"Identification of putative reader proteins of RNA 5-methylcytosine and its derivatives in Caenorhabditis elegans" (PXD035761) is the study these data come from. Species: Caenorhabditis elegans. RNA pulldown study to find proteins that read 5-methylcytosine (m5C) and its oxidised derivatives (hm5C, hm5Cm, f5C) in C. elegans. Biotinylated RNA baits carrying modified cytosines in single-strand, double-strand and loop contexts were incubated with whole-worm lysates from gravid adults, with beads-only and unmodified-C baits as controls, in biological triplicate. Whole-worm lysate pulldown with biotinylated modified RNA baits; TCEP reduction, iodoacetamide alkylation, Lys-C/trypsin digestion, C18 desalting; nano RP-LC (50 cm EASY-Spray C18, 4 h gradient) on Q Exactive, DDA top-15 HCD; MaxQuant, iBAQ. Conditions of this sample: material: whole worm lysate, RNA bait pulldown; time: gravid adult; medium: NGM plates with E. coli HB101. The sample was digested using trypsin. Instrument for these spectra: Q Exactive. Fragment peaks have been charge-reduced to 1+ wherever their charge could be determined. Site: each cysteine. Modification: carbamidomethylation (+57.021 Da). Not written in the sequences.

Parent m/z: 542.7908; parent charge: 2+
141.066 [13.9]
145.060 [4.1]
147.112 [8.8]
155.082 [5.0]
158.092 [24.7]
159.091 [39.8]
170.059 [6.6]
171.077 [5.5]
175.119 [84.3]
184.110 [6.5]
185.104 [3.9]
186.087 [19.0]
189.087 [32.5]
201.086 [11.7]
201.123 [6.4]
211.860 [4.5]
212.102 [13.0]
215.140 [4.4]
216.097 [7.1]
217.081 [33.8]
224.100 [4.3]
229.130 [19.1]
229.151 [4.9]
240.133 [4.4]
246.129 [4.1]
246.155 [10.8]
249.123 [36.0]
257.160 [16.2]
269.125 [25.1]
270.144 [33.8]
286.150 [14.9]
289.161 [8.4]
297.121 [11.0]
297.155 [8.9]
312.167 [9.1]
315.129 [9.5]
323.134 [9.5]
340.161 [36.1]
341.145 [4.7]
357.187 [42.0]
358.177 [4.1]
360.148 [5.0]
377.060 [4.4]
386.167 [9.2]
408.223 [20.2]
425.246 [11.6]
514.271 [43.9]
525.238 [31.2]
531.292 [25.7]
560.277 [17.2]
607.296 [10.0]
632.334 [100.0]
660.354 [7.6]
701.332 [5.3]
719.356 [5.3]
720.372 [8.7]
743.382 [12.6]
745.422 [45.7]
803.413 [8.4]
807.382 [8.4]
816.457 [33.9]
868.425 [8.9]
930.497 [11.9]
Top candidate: GPNALTLENR, probability 99%
Modifications: none; Monoisotopic mass: 1083.5673 Da; Backbone bonds with an ion: 8 of 9; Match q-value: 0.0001; Protein's organism: Caenorhabditis elegans; Precursor neutral mass: 1083.567 Da
Ion assignments:
155.082 → b2
158.092 → y1-NH3
175.119 → y1
184.110 → internal PN-CO
186.087 → internal NA
212.102 → internal PN
215.140 → internal LT
269.125 → b3
289.161 → y2
312.167 → a4
323.134 → b4-NH3
340.161 → b4
514.271 → y9++
531.292 → y4
632.334 → y5
745.422 → y6
816.457 → y7
930.497 → y8